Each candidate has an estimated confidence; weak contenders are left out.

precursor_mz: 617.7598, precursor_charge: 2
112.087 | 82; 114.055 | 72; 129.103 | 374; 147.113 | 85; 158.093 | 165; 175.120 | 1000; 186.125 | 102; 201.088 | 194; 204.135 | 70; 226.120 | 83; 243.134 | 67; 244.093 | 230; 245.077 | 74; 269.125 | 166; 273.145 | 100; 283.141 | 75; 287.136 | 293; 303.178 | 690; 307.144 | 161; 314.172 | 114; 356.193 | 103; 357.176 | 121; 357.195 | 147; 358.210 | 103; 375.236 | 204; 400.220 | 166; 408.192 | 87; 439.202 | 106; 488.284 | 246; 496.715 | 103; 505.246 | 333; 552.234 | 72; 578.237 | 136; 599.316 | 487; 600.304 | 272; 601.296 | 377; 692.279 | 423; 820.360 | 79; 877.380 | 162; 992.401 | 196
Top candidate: (+43.01)-AENGKNC(+57.02)DQR
Confidence: very likely, 90%
Chemical formula: C45H75N19O20S
Calculated mass: 1233.5156 Da
Precursor error: -8.6 ppm
Bonds covered: 6 of 9
Order not shown by the fragments: A1-E2, G4-K5, C7-D8
Peak assignments:
112.087 | 82 = Imm-R-17; 114.055 | 72 = n/a; 129.103 | 374 = n/a; 147.113 | 85 = n/a; 158.093 | 165 = y1-17; 175.120 | 1000 = y1; 186.125 | 102 = n/a; 201.088 | 194 = n/a; 204.135 | 70 = n/a; 226.120 | 83 = n/a; 243.134 | 67 = n/a; 244.093 | 230 = b2; 245.077 | 74 = n/a; 269.125 | 166 = n/a; 273.145 | 100 = n/a; 283.141 | 75 = n/a; 287.136 | 293 = n/a; 303.178 | 690 = y2; 307.144 | 161 = n/a; 314.172 | 114 = n/a; 356.193 | 103 = n/a; 357.176 | 121 = n/a; 357.195 | 147 = n/a; 358.210 | 103 = n/a; 375.236 | 204 = n/a; 400.220 | 166 = n/a; 408.192 | 87 = n/a; 439.202 | 106 = y7(2+); 488.284 | 246 = n/a; 496.715 | 103 = n/a; 505.246 | 333 = n/a; 552.234 | 72 = y9-17(2+); 578.237 | 136 = y4; 599.316 | 487 = n/a; 600.304 | 272 = n/a; 601.296 | 377 = n/a; 692.279 | 423 = y5; 820.360 | 79 = n/a; 877.380 | 162 = n/a; 992.401 | 196 = n/a

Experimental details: The sample was taken from Homo sapiens. Experimental condition: clinical group: histologically normal; time: adult; material: retina; extract: SDS-PAGE gel protein fractionation; method: gel fractionation, LTQ Orbitrap Elite; fraction: 15. Proteins were proteolysed with trypsin. Which fragmentation method? HCD.